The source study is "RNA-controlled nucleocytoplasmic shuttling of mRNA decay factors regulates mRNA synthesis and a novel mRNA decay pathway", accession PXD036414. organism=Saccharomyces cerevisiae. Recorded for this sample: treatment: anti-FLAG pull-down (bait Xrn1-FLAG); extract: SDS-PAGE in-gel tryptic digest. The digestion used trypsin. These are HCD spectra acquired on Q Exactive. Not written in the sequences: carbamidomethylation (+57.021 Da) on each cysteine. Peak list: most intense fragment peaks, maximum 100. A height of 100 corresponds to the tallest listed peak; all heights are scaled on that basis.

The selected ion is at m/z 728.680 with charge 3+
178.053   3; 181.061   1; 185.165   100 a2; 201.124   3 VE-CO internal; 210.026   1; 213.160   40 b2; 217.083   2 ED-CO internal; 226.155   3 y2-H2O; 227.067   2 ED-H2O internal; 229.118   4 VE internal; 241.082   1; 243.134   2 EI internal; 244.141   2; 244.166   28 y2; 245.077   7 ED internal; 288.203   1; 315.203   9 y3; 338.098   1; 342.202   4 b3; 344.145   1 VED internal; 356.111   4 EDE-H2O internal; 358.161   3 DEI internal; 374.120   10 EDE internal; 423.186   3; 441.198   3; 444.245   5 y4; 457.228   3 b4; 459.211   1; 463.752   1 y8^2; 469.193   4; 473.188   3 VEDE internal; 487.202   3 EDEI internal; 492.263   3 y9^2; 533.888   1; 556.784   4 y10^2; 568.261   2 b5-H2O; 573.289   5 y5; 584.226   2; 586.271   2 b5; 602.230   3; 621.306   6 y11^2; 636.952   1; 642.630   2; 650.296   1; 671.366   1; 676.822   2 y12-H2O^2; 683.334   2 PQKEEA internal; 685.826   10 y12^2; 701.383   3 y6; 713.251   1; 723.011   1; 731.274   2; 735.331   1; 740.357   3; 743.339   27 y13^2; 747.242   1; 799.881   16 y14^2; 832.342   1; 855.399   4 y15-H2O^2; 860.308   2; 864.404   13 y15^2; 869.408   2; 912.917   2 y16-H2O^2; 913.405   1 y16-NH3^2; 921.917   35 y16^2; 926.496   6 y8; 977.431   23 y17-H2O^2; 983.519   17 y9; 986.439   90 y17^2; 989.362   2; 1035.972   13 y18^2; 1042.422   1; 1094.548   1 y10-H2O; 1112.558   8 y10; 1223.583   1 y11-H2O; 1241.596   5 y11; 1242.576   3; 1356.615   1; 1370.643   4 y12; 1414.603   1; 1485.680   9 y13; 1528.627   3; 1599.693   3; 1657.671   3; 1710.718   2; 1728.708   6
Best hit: LVEDEIDEEEGPQKEEAPK 0.99
Modifications: none
Calculated monoisotopic mass: 2183.0118 Da
Backbone bonds with an ion: 16 of 18
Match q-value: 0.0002
Protein match: Sister chromatid cohesion protein PDS5 (PDS5, Q04264)
Location: 1084-1102
Neutral mass: 2183.018 Da
Order taken from the database: P12-Q13, P18-K19